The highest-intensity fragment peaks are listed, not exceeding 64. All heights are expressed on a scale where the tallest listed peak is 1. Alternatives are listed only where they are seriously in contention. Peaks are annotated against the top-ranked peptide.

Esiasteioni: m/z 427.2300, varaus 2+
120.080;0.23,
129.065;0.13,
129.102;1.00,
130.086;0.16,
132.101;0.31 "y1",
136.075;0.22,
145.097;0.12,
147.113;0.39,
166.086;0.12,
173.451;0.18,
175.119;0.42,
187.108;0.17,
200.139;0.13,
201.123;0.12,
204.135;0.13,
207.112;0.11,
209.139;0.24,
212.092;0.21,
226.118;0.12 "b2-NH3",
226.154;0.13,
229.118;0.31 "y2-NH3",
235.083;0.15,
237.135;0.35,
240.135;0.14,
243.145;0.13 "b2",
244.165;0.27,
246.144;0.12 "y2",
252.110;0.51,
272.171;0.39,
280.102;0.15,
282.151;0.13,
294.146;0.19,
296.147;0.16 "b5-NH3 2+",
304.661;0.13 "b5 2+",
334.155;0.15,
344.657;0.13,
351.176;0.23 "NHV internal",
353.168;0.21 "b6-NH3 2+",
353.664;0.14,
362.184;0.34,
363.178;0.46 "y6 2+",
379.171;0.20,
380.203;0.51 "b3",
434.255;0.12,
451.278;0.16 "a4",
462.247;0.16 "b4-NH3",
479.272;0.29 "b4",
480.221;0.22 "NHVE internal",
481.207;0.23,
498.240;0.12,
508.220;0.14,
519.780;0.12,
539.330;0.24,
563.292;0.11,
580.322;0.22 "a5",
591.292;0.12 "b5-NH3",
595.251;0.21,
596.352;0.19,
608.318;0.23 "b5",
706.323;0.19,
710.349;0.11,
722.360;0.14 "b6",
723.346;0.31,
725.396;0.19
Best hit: KNHVENL 98%
PTMs: none
Formula: C36H60N12O12
Calculated mass: 852.4454 Da
Mass error: +0.1 ppm
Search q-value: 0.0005
Order not shown by the fragments: none

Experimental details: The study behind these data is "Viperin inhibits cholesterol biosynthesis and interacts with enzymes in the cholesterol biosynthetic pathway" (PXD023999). Taxon: Homo sapiens. The study asks how the antiviral protein viperin affects cholesterol biosynthesis and which proteins it binds. FLAG-tagged viperin or empty vector was expressed in HEK293T cells, and anti-FLAG immunoprecipitates were analysed by label-free proteomics in triplicate to define the viperin interactome. Sample details: strain: HEK293T; material: cells; genotype: 3x-FLAG-viperin overexpression; treatment: anti-FLAG pull-down; extract: anti-FLAG immunoprecipitation. The protein sample was treated with trypsin for digestion. Tandem mass spectra were obtained on Orbitrap Fusion by means of HCD fragmentation.